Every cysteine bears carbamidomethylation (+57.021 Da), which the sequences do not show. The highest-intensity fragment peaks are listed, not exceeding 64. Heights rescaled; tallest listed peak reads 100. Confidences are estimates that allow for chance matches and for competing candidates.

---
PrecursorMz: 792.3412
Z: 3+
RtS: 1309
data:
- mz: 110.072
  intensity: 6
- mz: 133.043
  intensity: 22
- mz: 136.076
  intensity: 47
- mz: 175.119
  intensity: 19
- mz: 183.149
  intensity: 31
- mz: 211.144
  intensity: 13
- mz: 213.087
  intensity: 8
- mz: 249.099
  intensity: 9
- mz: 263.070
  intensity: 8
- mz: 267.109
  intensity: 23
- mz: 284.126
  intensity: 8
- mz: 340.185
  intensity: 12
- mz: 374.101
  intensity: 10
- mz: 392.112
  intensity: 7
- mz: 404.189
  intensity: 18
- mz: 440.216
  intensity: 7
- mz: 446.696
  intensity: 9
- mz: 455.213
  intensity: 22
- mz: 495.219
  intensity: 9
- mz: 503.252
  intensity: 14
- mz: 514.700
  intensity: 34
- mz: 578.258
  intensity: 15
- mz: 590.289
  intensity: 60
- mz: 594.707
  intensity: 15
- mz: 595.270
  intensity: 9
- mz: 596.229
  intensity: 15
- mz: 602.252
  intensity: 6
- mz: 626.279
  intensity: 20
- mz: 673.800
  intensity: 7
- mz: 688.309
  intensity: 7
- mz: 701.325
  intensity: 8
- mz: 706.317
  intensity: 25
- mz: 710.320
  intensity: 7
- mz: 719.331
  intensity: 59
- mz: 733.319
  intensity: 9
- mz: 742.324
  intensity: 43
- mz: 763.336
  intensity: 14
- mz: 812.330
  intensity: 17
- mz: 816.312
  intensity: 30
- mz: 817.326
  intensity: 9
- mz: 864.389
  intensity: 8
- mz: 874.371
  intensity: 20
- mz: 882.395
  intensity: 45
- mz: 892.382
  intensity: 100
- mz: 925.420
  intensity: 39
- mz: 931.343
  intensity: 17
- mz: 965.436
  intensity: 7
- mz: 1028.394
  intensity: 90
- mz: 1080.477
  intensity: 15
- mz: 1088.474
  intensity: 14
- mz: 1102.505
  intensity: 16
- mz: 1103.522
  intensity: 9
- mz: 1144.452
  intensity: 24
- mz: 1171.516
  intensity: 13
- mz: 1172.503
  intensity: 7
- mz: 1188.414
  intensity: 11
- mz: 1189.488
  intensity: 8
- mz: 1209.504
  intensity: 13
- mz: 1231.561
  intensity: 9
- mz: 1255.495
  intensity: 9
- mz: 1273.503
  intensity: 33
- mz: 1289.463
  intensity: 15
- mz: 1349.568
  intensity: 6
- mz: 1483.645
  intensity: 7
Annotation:
- y1 +R, 175.12
- y3 +ND, 404.19
- y4 +V, 503.25
- y5 +S, 590.29
- y6 +E, 719.33
- y7 +Y, 882.40
- y9 +DM(+15.99), 1144.45
- y10 +E, 1273.50
- y12 +PI, 1483.65
- y12^2+, 742.32
- b2 +EH, 267.11
- b5 +PDV, 578.26
- b6 +Q, 706.32
- b7 +G, 763.34
- b8 +E, 892.38
- b8^2+, 446.70
- b9^2+ +P, 495.22
- b10 +I, 1102.51
- b11 +E, 1231.56
- b12^2+ +D, 673.80
- y6-18, 701.33
- y7-18, 864.39
- y8-64, 965.44
- y10-64, 1209.50
- y10-18, 1255.50
- y12-64^2+, 710.32
- y12-18^2+, 733.32
- b2-18, 249.10
- b6-18, 688.31
- b8-18, 874.37
- int(PI-28), 183.15
- int(PI), 211.14
- int(PD), 213.09
- int(DM(+15.99)), 263.07
- int(GEP), 284.13
- int(EPI), 340.19
- int(EDM(+15.99)-18), 374.10
- int(EDM(+15.99)), 392.11
- int(PDVQ), 440.22
- int(PIED), 455.21
- int(PIEDM(+15.99)), 602.25
- int(PDVQGE), 626.28
- immonium H, 110.07
- immonium Y, 136.08
Best hit: EHPDVQGEPIEDM(+15.99)YESVNDR
Reliability: very high, 99%
Precursor mass error: -0.1 ppm | Share of listed intensity explained: 68% | Bond coverage: 15 of 19 | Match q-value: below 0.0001 | Neutral mass: 2374.002 Da

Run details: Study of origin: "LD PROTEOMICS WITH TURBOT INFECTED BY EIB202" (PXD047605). The biological source of the sample is Scophthalmus maximus. Conditions of this sample: material: liver lipid droplets; time: 48 hours post-injection; treatment: PBS injection (control). Protease for the digest: trypsin. The measurements used Q Exactive HF as the mass spectrometer and HCD for fragmentation.